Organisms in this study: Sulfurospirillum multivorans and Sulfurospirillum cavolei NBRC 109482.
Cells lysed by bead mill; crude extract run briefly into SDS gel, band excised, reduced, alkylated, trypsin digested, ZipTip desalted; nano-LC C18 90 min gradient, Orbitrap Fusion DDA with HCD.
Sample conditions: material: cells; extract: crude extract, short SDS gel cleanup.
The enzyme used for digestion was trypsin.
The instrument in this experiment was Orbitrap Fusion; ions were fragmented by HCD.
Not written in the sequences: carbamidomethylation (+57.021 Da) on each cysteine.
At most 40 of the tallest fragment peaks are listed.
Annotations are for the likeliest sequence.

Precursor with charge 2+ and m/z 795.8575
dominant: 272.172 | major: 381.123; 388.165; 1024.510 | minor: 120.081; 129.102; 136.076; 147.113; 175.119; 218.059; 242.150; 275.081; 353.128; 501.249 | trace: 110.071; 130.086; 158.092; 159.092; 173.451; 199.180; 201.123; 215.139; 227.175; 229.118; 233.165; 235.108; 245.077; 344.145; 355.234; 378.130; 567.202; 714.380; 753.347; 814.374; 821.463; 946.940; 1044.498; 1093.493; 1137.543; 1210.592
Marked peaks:
* 175.119 = y1 +R
* 272.172 = y2 +P
* 814.374 = y6
* 1024.510 = y8 +PI
* 1210.592 = y9 +W
* 218.059 = b2 +CG
* 381.123 = b3 +Y
* 567.202 = b4 +W
* 158.092 = y1-NH3
* 353.128 = a3
* 753.347 = internal PIYTYD
* 136.076 = imm. Y
* 159.092 = imm. W
Possible identities: {"CGYWPIYTYDPR": "99%"}
Elemental formula: C75H99N17O20S
Calculated monoisotopic mass: 1589.6973 Da
Precursor mass error: +2.0 ppm
Backbone bonds with an ion: 6 of 11
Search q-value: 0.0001
Precursor neutral mass: 1589.700 Da
Order not shown by the fragments: C1-G2, P5-I6, Y7-D10